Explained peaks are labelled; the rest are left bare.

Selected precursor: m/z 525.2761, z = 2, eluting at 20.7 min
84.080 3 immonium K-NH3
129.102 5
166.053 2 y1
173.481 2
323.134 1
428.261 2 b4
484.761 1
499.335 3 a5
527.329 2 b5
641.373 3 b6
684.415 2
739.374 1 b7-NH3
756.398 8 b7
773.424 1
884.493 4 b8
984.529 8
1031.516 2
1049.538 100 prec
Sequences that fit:
#1 RLTGVNDKM[+15.9949], probable, 90%
Modified residues: oxidation on M9; Formula: C42H76N14O15S; Bonds covered: 5 of 8; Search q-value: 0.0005; Species: Homo sapiens; Measured neutral mass: 1048.538 Da; Residues whose order the peaks leave open: R1-G4

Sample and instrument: The sample was taken from Homo sapiens. HLA-I complexes from SK-N-MC/HLA-A*02:01 cells were immunoprecipitated (bb7.2 then w6/32) and acid-eluted. Peptides were fractionated on monolithic C18 RP-HPLC into pools, then analysed label-free on an Orbitrap Fusion. Sample conditions: run type: fraction series; strain: SK-N-MC expressing HLA-A*02:01; material: cells; health: Ewing sarcoma; treatment: untreated; extract: HLA class I peptides (bb7.2 immunoprecipitation); fraction: 2. The peptides under study were measured in the absence of a protease digestion step. Run on Orbitrap Fusion.